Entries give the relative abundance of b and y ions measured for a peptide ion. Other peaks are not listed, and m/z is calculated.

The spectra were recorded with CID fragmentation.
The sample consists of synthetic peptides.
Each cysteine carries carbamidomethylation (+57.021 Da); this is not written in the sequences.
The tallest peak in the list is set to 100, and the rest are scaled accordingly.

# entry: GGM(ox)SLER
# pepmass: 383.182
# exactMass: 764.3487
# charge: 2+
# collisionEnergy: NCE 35
[175.1190,15] = y1+,
[262.0856,23] = b3+,
[304.1616,36] = y2+,
[326.1602,100] = y5++,
[349.1176,11] = b4+,
[354.6709,15] = y6++,
[417.2456,25] = y3+,
[462.2017,13] = b5+,
[504.2776,98] = y4+,
[591.2443,8] = b6+,
[651.3130,6] = y5+
$$$$

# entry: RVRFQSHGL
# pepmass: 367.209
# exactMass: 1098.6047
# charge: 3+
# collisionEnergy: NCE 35
[132.1019,7] = y1+,
[189.1234,24] = y2+,
[207.1108,2] = y4++,
[256.1768,1] = b2+,
[326.1823,2] = y3+,
[344.6743,4] = y6++,
[387.7221,12] = b6++,
[413.2143,3] = y4+,
[456.2516,100] = b7++,
[472.2591,2] = y8++,
[484.7623,69] = b8++
$$$$

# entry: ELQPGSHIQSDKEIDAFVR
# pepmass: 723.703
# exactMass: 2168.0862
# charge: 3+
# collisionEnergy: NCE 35
[371.1925,3] = b3+,
[489.2744,4] = y8++,
[492.2929,7] = y4+,
[590.3038,2] = y10++,
[607.3198,3] = y5+,
[654.3331,2] = y11++,
[710.8752,1] = y12++,
[779.4046,4] = y13++,
[822.9207,2] = y14++,
[839.4076,3] = b15++,
[849.4465,2] = y7+,
[851.4314,3] = y15++,
[899.9578,100] = y16++,
[948.4603,1] = b17++,
[963.9871,5] = y17++
$$$$

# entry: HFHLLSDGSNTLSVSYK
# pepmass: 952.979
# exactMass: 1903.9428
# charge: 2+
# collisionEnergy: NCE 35
[285.1346,8] = b2+,
[310.1761,3] = y2+,
[397.2082,20] = y3+,
[422.1935,3] = b3+,
[454.2247,3] = b8++,
[456.2453,2] = y8++,
[496.2766,3] = y4+,
[528.2720,5] = y10++,
[535.2776,12] = b4+,
[554.7621,3] = b10++,
[583.3086,33] = y5+,
[605.2860,6] = b11++,
[648.3616,30] = b5+,
[661.8280,5] = b12++,
[685.8436,3] = y13++,
[696.3926,17] = y6+,
[705.3441,8] = b13++,
[735.3937,23] = b6+,
[742.3856,5] = y14++,
[754.8782,2] = b14++,
[797.4404,9] = y7+,
[798.3943,12] = b15++,
[810.9150,100] = y15++,
[850.4206,45] = b7+,
[884.4492,36] = y16++,
[907.4421,30] = b8+,
[911.4833,11] = y8+,
[994.4741,6] = b9+,
[998.5153,6] = y9+,
[1055.5367,59] = y10+,
[1108.5171,8] = b10+,
[1170.5637,45] = y11+,
[1209.5647,5] = b11+,
[1257.5957,59] = y12+,
[1322.6488,14] = b12+,
[1370.6798,45] = y13+,
[1409.6808,5] = b13+,
[1483.7639,25] = y14+,
[1508.7493,14] = b14+,
[1595.7812,9] = b15+,
[1620.8228,55] = y15+,
[1758.8446,5] = b16+
$$$$

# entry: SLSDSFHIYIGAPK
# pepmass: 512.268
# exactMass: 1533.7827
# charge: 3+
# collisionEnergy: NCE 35
[201.1234,7] = b2+,
[449.7609,2] = y8++,
[523.2951,1] = y9++,
[566.8111,2] = y10++,
[624.3246,3] = y11++,
[648.3715,1] = y6+,
[667.8406,100] = y12++
$$$$

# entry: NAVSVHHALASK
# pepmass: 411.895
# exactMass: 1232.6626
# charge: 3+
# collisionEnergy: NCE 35
[186.0873,9] = b2+,
[285.1557,8] = b3+,
[313.6847,2] = y6++,
[382.2141,3] = y7++,
[431.7483,4] = y8++,
[475.2643,49] = y9++,
[524.7985,100] = y10++,
[560.3171,10] = y11++
$$$$

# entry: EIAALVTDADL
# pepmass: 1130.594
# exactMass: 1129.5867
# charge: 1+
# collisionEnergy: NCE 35
[385.2082,3] = b4+,
[498.2922,11] = b5+,
[534.2406,2] = y5+,
[597.3607,33] = b6+,
[633.3090,6] = y6+,
[698.4083,12] = b7+,
[746.3931,6] = y7+,
[813.4352,28] = b8+,
[817.4302,7] = y8+,
[884.4724,65] = b9+,
[888.4673,7] = y9+,
[999.4993,100] = b10+,
[1001.5513,2] = y10+
$$$$

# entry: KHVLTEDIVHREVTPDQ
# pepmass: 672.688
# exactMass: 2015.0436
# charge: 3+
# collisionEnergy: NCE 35
[262.1034,6] = y2+,
[266.1612,2] = b2+,
[359.1561,38] = y3+,
[365.2296,2] = b3+,
[460.2038,29] = y4+,
[468.7611,2] = b8++,
[491.2411,4] = y8++,
[518.2953,4] = b9++,
[540.7753,6] = y9++,
[579.3613,2] = b5+,
[586.8248,8] = b10++,
[597.3173,13] = y10++,
[654.8307,15] = y11++,
[729.3966,10] = b12++,
[769.8759,12] = y13++,
[778.9308,67] = b13++,
[823.4308,10] = b7+,
[826.4179,25] = y14++,
[829.4547,96] = b14++,
[844.4159,6] = y7+,
[875.9521,38] = y15++,
[877.9810,4] = b15++,
[935.4945,87] = b16++,
[936.5149,19] = b8+,
[944.4816,100] = y16++,
[981.4749,8] = y8+,
[1035.5834,4] = b9+
$$$$

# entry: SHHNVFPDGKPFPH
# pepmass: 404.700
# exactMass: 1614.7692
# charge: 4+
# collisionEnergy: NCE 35
[156.0768,3] = y1+,
[225.0982,2] = b2+,
[238.6037,4] = b4++,
[249.1290,9] = y4++,
[253.1295,8] = y2+,
[273.8014,29] = b7+++,
[288.1379,27] = b5++,
[298.8205,19] = y8+++,
[312.1437,2] = b8+++,
[331.1509,1] = b9+++,
[341.6872,100] = y6++,
[347.8433,29] = y9+++,
[362.1571,52] = b3+,
[373.8492,3] = b10+++,
[399.2007,2] = y7++,
[418.8804,2] = y11+++,
[447.7271,100] = y8++,
[455.2229,1] = b12+++,
[464.5667,3] = y12+++,
[467.7119,67] = b8++,
[476.2000,5] = b4+,
[487.5739,3] = b13+++,
[496.2227,5] = b9++,
[497.2507,33] = y4+,
[510.2530,3] = y13+++,
[521.2612,49] = y9++,
[560.2701,2] = b10++,
[570.7955,2] = y10++,
[575.2685,24] = b5+,
[682.3671,4] = y6+,
[722.3369,21] = b6+,
[797.3940,2] = y7+
$$$$